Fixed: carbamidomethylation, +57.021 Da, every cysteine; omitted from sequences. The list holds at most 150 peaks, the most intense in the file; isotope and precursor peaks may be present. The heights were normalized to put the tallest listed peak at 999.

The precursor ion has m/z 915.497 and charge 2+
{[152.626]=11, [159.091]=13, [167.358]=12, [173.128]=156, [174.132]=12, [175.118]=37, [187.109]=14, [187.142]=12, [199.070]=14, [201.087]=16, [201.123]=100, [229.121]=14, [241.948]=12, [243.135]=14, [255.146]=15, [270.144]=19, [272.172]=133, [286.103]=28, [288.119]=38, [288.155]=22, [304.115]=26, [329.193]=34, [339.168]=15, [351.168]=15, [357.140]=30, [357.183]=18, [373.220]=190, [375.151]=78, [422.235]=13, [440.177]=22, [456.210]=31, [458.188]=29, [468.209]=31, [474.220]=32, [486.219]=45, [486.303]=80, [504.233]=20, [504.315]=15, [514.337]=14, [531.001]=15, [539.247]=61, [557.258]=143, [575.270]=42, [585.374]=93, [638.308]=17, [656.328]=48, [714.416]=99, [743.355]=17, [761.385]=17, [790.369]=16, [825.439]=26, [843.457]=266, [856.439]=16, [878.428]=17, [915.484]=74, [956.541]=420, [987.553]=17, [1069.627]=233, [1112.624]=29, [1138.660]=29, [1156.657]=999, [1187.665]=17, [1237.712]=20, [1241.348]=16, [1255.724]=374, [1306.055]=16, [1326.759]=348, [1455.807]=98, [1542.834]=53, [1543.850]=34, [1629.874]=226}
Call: TVSSEAVSLLEEVITPR 0.99
PTMs: none
Formula: C79H136N20O29
Explained intensity: 87%
Backbone bonds with an ion: 15 of 16
Observed mass: 1828.979 Da
Order not shown by the fragments: T1-V2
Fragment annotation:
y1 +R: 175.12
y2 +P: 272.17
y3 +T: 373.22
y4 +I: 486.30
y5 +V: 585.37
y6 +E: 714.42
y7 +E: 843.46
y8 +L: 956.54
y9 +L: 1069.63
y10 +S: 1156.66
y11 +V: 1255.72
y12 +A: 1326.76
y13 +E: 1455.81
y14 +S: 1542.83
y15 +S: 1629.87
b2 +TV: 201.12
b3 +S: 288.16
b5 +SE: 504.23
b6 +A: 575.27
y2-NH3: 255.15
y7-H2O: 825.44
y11-H2O: 1237.71
b3-H2O: 270.14
b5-H2O: 486.22
b6-H2O: 557.26
b7-H2O: 656.33
b8-H2O: 743.36
b9-H2O: 856.44
a2: 173.13
int VS: 187.11
int EA: 201.09
int EV: 229.12
int LE: 243.14
int SSE-H2O: 286.10
int SEA: 288.12
int SSE: 304.12
int SSEA: 375.15
a2 isotope: 174.13
y14 isotope: 1543.85

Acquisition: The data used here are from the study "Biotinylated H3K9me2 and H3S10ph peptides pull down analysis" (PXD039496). The sample derives from Mus musculus. Experimental condition: strain: EGFP-SSC cell line; material: spermatogonial stem cell lysate; treatment: H3K9me2 peptide bait; time: 48 h differentiation co-culture; extract: biotin-streptavidin peptide pull-down, on-bead digest. Digestion of the proteins employed trypsin. Data were collected on Orbitrap Fusion Lumos. Charge deconvolution was applied to those fragments whose charge was readable.